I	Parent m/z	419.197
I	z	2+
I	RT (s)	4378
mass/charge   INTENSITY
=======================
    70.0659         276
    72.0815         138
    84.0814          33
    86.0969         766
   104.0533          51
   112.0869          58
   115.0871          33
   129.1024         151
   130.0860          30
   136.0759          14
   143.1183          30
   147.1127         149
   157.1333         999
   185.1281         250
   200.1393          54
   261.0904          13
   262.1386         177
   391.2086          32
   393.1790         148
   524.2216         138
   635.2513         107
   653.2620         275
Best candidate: ALEMMDK, 99%
Theoretical neutral mass: 836.3772 Da; Share of listed intensity explained: 84%; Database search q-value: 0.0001
Peaks accounted for:
* 84.0814 = immonium K-NH3
* 86.0969 = immonium L/I
* 104.0533 = immonium M
* 129.1024 = y1-H2O
* 130.0860 = y1-NH3
* 147.1127 = y1
* 157.1333 = a2
* 185.1281 = b2
* 261.0904 = internal EM
* 262.1386 = y2
* 393.1790 = y3
* 524.2216 = y4
* 635.2513 = y5-H2O
* 653.2620 = y5

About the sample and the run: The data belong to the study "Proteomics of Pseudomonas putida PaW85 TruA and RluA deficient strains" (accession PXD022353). Sample from Pseudomonas putida KT2440. Experimental condition: strain: PaW85 (KT2440 isogenic); material: whole cells; genotype: truA deletion; medium: M9 glucose + casamino acids; time: mid-log phase. The protease here was trypsin. MS used: LTQ Orbitrap XL.